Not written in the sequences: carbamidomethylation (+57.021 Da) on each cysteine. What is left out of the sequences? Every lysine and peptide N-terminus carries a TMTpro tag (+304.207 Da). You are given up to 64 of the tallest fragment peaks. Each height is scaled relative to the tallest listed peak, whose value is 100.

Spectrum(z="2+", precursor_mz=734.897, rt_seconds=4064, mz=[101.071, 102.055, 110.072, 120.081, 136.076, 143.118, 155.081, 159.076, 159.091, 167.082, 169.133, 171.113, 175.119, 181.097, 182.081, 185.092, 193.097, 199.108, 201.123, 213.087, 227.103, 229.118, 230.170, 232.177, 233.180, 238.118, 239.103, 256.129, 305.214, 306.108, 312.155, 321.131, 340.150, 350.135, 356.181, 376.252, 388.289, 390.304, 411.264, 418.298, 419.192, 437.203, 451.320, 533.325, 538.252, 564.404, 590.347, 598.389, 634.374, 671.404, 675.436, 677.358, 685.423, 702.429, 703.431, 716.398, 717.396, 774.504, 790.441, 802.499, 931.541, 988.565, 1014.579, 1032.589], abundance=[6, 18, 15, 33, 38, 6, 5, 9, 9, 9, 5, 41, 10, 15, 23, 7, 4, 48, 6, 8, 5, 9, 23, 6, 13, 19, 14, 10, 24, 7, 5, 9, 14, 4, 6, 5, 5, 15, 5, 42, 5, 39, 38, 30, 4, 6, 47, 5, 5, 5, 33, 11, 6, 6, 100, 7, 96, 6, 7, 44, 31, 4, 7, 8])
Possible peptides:
1. LDGLVETPTGY (firm, 99%)
Modifications: only the fixed ones | Theoretical neutral mass: 1467.7782 Da | Backbone bonds with an ion: 10 of 10 | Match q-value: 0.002 | Organism: Homo sapiens | Neutral mass: 1467.779 Da | Termini: one end was not made by the enzyme | Stretches of unproven order: none
Explained peaks: {"703.43": "b_4", "199.11": "internal-TP", "590.35": "b_3", "802.50": "b_5", "418.30": "b_1", "171.11": "internal-GL", "437.20": "y_4", "136.08": "imm. Y", "675.44": "a_4", "931.54": "b_6", "533.33": "b_2", "305.21": "cleaved tag", "182.08": "y_1", "238.12": "internal-PTG-H2O", "102.06": "imm. E", "181.10": "internal-TP-H2O", "390.30": "a_1", "340.15": "y_3", "239.10": "y_2", "256.13": "internal-PTG", "159.08": "internal-TG", "229.12": "internal-VE", "1032.59": "b_7", "1014.58": "b_7-H2O", "774.50": "a_5", "201.12": "internal-VE-CO", "143.12": "internal-GL-CO", "685.42": "b_4-H2O", "419.19": "y_4-H2O", "538.25": "y_5"}

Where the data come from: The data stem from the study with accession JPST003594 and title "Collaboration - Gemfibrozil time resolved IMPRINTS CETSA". Origin (species): Homo sapiens. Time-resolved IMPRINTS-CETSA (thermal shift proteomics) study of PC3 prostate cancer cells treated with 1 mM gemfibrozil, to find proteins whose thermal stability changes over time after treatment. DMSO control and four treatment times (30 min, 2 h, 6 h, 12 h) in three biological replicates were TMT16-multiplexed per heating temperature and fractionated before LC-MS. PC3 cells treated with gemfibrozil or DMSO, heat-challenged at several temperatures, soluble proteins digested, TMT16 labelled and pooled per temperature, fractionated offline, analysed on a Q Exactive. For digestion, trypsin was used. Recorded with HCD fragmentation (instrument: Q Exactive).